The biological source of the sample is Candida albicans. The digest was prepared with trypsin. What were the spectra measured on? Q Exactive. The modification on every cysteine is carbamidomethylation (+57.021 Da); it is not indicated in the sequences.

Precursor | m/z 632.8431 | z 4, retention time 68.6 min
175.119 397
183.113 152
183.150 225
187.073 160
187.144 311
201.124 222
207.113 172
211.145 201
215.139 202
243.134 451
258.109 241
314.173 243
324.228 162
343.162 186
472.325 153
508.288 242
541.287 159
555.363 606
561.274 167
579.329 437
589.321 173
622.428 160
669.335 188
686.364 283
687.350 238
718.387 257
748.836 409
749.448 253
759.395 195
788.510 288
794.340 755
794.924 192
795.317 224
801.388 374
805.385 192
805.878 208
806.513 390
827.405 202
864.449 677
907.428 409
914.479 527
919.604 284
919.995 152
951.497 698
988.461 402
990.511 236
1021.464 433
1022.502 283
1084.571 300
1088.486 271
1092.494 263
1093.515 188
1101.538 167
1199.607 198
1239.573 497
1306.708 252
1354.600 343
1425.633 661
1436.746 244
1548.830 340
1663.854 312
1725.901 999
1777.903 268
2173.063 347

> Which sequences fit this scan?
VKPIIAPSILAADFANLGCNCKR
Probability: 0.99

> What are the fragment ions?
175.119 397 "y(1)"
183.113 152 "?"
183.150 225 "?"
187.073 160 "?"
187.144 311 "?"
201.124 222 "?"
207.113 172 "?"
211.145 201 "b(2)-NH3"
215.139 202 "?"
243.134 451 "?"
258.109 241 "int(AAD)"
314.173 243 "?"
324.228 162 "int(PII)"
343.162 186 "?"
472.325 153 "?"
508.288 242 "?"
541.287 159 "?"
555.363 606 "?"
561.274 167 "?"
579.329 437 "?"
589.321 173 "?"
622.428 160 "b(6)"
669.335 188 "?"
686.364 283 "?"
687.350 238 "?"
718.387 257 "?"
748.836 409 "y(13)^2+"
749.448 253 "?"
759.395 195 "?"
788.510 288 "b(8)-H2O"
794.340 755 "y(6)"
794.924 192 "?"
795.317 224 "?"
801.388 374 "?"
805.385 192 "y(14)^2+"
805.878 208 "?"
806.513 390 "b(8)"
827.405 202 "?"
864.449 677 "?"
907.428 409 "y(7)"
914.479 527 "?"
919.604 284 "b(9)"
919.995 152 "?"
951.497 698 "?"
988.461 402 "?"
990.511 236 "?"
1021.464 433 "y(8)"
1022.502 283 "?"
1084.571 300 "?"
1088.486 271 "?"
1092.494 263 "y(9)"
1093.515 188 "?"
1101.538 167 "?"
1199.607 198 "?"
1239.573 497 "y(10)"
1306.708 252 "?"
1354.600 343 "y(11)"
1425.633 661 "y(12)"
1436.746 244 "?"
1548.830 340 "?"
1663.854 312 "?"
1725.901 999 "?"
1777.903 268 "?"
2173.063 347 "?"
Likely interfering peptide: FRQELTSLADVYINDAFGTAHR [z=4] - y(5) 541.287, y(7) 759.395, y(9) 988.461, y(10) 1101.538